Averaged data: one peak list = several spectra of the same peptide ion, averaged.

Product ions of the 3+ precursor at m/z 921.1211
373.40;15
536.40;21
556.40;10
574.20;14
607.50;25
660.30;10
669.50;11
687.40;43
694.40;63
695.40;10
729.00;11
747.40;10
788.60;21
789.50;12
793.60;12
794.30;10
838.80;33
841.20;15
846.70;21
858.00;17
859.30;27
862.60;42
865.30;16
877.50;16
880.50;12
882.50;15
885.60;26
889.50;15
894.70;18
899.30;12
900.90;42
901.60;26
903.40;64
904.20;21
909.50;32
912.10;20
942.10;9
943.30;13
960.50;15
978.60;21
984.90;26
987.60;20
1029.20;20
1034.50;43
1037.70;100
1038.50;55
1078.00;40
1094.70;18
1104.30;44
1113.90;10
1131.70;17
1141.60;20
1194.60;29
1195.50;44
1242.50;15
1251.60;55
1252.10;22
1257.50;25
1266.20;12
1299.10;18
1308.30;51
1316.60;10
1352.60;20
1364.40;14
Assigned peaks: 1037.70 y9+, 694.40 y6+, 1038.50 y9+ iso1, 1251.60 y11+ or b23++, 1308.30 b24++, 1195.50 b22++, 1034.50 b19++, 687.40 b6+, 1078.00 b20++, 1194.60 b11+, 859.30 b8+, 984.90 b18++, 901.60 y16++, 607.50 y5+, 536.40 y4+, 788.60 b7+, 1352.60 y12+, 987.60 y18++, 1094.70 y20++, 858.00 y15++, 960.50 b9+, 373.40 y3+, 574.20 b5+, 793.60 y7+, 789.50 b7+ iso1, 1266.20 y23++, 1113.90 b21++, 695.40 y6+ iso1, 556.40 b5-H2O+
Peptide: TEPFVITATSM(ox)NTTDVDEVSAYLLK (almost certain, 99%)
Formula: C121H193N27O44S
Calculated mass: 2760.3415 Da
Matched intensity: 54%
Order not fixed by the main ion series: T1-E2, P3-V5, N12-T13, T14-V16, D17-E18

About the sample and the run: Species sampled: Schizosaccharomyces pombe. The fragmentation method was CID. Low-resolution MS/MS; allow 0.5 m/z on fragment masses.